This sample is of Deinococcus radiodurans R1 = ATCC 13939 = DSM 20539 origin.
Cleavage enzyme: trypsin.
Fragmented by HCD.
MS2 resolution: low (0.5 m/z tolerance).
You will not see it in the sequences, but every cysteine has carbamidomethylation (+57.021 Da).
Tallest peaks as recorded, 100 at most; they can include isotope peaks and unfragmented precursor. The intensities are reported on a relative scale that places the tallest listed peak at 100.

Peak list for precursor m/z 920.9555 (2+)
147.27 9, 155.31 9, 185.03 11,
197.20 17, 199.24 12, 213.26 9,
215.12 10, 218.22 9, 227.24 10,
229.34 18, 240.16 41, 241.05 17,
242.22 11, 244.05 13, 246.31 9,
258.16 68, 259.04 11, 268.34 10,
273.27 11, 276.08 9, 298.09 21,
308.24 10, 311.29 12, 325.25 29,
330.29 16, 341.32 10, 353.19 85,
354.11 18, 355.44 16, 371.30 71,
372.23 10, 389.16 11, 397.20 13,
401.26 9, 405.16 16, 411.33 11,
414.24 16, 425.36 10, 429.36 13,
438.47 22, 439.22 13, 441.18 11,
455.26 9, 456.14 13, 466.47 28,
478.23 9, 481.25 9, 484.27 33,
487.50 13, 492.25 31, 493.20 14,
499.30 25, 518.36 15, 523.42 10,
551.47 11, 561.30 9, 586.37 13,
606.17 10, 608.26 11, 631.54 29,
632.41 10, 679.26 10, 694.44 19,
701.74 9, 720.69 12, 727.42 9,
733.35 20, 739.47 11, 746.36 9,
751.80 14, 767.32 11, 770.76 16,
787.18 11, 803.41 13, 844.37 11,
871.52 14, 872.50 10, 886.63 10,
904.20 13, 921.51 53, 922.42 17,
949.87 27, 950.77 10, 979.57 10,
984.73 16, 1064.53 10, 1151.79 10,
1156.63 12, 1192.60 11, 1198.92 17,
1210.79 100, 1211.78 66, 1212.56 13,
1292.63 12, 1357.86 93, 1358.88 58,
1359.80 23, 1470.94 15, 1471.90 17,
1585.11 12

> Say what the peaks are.
147.27 = y1+, 492.25 = y4+, 871.52 = y7+, 984.73 = y8+, 1210.79 = y10+, 606.17 = y10++, 1357.86 = y11+, 1470.94 = y12+, 258.16 = b2+, 371.30 = b3+, 484.27 = b4+, 631.54 = b5+, 1192.60 = y10-H2O+, 240.16 = b2-H2O+, 353.19 = b3-H2O+, 466.47 = b4-H2O+, 354.11 = b3-H2O+ M+1, 372.23 = b3+ M+1, 493.20 = y4+ M+1, 632.41 = b5+ M+1, 872.50 = y7+ M+1, 1211.78 = y10+ M+1, 1358.88 = y11+ M+1, 1471.90 = y12+ M+1

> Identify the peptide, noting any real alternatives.
EQLIFPEITYDMVDK 0.99

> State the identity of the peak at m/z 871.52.
That peak, m/z 871.52, is y7+: the last 7 residues (TYDMVDK), charge 1+.

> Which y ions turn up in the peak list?
y1, y4, y7, y8, y10, y11 and y12.